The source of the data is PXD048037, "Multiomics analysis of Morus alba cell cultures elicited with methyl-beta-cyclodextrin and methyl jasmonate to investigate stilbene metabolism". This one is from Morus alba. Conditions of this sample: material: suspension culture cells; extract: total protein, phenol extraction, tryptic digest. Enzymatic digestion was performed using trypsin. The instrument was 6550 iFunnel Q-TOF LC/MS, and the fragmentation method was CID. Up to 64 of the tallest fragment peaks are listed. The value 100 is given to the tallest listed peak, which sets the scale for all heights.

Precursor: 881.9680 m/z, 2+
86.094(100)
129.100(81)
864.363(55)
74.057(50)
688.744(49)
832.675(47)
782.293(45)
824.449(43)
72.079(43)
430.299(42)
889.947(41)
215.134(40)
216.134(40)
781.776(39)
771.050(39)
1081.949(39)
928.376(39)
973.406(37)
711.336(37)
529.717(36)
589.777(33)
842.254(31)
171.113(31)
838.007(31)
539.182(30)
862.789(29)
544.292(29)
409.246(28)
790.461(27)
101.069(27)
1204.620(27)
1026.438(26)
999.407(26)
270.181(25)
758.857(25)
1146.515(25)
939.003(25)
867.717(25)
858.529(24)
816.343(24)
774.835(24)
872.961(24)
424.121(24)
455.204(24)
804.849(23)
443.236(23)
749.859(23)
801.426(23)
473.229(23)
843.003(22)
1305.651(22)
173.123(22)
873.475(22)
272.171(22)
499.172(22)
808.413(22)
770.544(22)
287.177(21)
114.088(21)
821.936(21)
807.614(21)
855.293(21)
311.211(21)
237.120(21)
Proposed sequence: SKIETELSNICDGILK
Match probability: 0.70
Observed mass: 1761.921 Da
Assignments:
mz,ion
430.299,y4
1204.620,y11
1305.651,y12 +T
216.134,b2 +SK
801.426,b7
129.100,y1-18
473.229,y9-17^2
311.211,b3-18
872.961,parent-18^2
86.094,imm(L/I)